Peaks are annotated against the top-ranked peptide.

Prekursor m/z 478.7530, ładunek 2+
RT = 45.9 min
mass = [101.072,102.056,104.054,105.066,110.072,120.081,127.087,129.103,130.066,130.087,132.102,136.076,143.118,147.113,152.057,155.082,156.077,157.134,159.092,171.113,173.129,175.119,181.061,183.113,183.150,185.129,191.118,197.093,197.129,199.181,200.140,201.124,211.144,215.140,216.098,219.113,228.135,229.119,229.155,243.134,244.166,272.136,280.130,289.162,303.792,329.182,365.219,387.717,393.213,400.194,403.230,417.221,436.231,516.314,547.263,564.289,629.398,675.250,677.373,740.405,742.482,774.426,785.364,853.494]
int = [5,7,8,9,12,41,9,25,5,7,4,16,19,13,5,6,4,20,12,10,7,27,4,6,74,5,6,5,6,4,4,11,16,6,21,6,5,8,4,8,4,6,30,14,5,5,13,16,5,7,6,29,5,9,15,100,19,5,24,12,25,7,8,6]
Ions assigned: 101.072 imm(Q), 120.081 imm(F), 155.082 a2, 175.119 y1, 272.136 y2-NH3, 280.130 b3, 289.162 y2, 365.219 a4, 387.717 y6++, 393.213 b4, 400.194 y3-NH3, 417.221 y3, 547.263 y4-NH3, 564.289 y4, 677.373 y5, 774.426 y6
Best hit: (-17.03)-QAPIFQNR
P(correct): 0.99
Theoretical neutral mass: 955.4876 Da
Error: +4.1 ppm
Matched intensity: 41%
Backbone bonds with an ion: 6 of 7
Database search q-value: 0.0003
From protein: Small ribosomal subunit protein uS17 (LOC116298382, A0A6P8ICF9)
Protein positions: 12-19
Residues whose order the peaks leave open: Q1-A2

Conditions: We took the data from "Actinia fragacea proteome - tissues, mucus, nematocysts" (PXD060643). Source organism: Actinia fragacea. Recorded for this sample: extract: SDT buffer protein extract, trypsin digest. Protein cleavage by trypsin. The fragmentation method was HCD, and the measurements were made on Q Exactive HF.